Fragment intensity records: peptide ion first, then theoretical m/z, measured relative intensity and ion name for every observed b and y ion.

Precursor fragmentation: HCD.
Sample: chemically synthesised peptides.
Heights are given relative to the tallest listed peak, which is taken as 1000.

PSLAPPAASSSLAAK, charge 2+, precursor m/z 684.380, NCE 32
147.113 | 50 = y1; 185.092 | 210 = b2; 218.150 | 30 = y2; 289.187 | 30 = y3; 298.176 | 460 = b3
369.213 | 290 = b4; 451.751 | 100 = y10^2; 466.266 | 50 = b5; 489.303 | 10 = y5; 500.277 | 660 = y11^2
576.335 | 20 = y6; 663.367 | 40 = y7; 734.404 | 50 = y8; 805.441 | 40 = y9; 902.494 | 210 = y10
999.547 | 1000 = y11; 1070.584 | 130 = y12; 1183.668 | 30 = y13; 1270.700 | 30 = y14

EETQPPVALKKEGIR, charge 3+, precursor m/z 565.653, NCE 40
175.119 | 370 = y1; 259.092 | 230 = b2; 288.203 | 30 = y2; 301.685 | 30 = y5^2; 345.224 | 380 = y3
360.140 | 20 = b3; 365.732 | 110 = y6^2; 422.274 | 50 = y7^2; 457.793 | 310 = y8^2; 474.267 | 270 = y4
507.327 | 160 = y9^2; 555.853 | 960 = y10^2; 602.362 | 520 = y5; 604.380 | 1000 = y11^2; 730.457 | 440 = y6
843.541 | 290 = y7; 914.578 | 510 = y8; 1013.647 | 210 = y9; 1110.699 | 440 = y10; 1207.752 | 110 = y11

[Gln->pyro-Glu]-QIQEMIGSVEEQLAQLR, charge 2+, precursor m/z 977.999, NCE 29
175.119 | 120 = y1; 288.203 | 130 = y2; 353.182 | 280 = b3; 416.262 | 140 = y3; 482.225 | 1000 = b4
487.299 | 130 = y4; 600.383 | 60 = y5; 613.265 | 360 = b5; 726.349 | 170 = b6; 728.441 | 80 = y6
783.371 | 60 = b7; 857.484 | 100 = y7; 870.403 | 20 = b8; 986.527 | 240 = y8; 1085.595 | 100 = y9
1172.627 | 140 = y10; 1229.648 | 580 = y11; 1342.733 | 160 = y12; 1473.773 | 30 = y13